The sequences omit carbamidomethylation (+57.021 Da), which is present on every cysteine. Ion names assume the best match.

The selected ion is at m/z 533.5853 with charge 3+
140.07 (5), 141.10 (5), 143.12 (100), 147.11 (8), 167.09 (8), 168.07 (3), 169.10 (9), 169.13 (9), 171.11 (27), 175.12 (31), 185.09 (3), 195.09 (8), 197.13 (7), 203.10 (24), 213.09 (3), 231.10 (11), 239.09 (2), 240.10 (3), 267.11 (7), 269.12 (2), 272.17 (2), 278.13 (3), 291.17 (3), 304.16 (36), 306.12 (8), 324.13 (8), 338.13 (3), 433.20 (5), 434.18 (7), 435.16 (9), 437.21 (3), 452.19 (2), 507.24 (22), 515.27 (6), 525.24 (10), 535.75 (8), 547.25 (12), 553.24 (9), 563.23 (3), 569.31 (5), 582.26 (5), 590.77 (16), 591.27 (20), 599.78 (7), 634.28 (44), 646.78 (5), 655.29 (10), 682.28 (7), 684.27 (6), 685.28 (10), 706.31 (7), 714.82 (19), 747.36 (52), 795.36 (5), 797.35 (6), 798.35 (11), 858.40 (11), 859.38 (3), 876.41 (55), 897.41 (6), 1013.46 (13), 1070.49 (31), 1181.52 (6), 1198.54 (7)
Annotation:
- y1 +R, 175.12
- y2 +E, 304.16
- y3 +E, 433.20
- y4 +N, 547.25
- y5 +S, 634.28
- y6 +L, 747.36
- y7 +E, 876.41
- y8 +H, 1013.46
- y8²⁺, 507.24
- y9 +G, 1070.49
- y9²⁺, 535.75
- y10 +Q, 1198.54
- y10²⁺, 599.78
- y12²⁺ +TE, 714.82
- b2 +AV, 171.11
- y7-H2O, 858.40
- y7-NH3, 859.38
- y10-NH3, 1181.52
- y10-H2O²⁺, 590.77
- y10-NH3²⁺, 591.27
- y11-H2O²⁺, 655.29
- b7-NH3, 706.31
- a2, 143.12
- int. GH-CO, 167.09
- int. GH, 195.09
- int. TE-CO, 203.10
- int. TE-H2O, 213.09
- int. TE, 231.10
- int. HE, 267.11
- int. GHE-H2O, 306.12
- int. GHE, 324.13
- int. GHEL, 437.21
- int. EQGH, 452.19
Interpretation: AVTEQGHELSNEER
How sure: near certain
Modified residues: none | Elemental formula: C64H103N21O27 | Calculated mass: 1597.7332 Da | Precursor mass error: +0.5 ppm | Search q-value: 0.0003

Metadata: The sample analysed here came from Equus caballus. Protease: trypsin. Fragment ions were generated by HCD.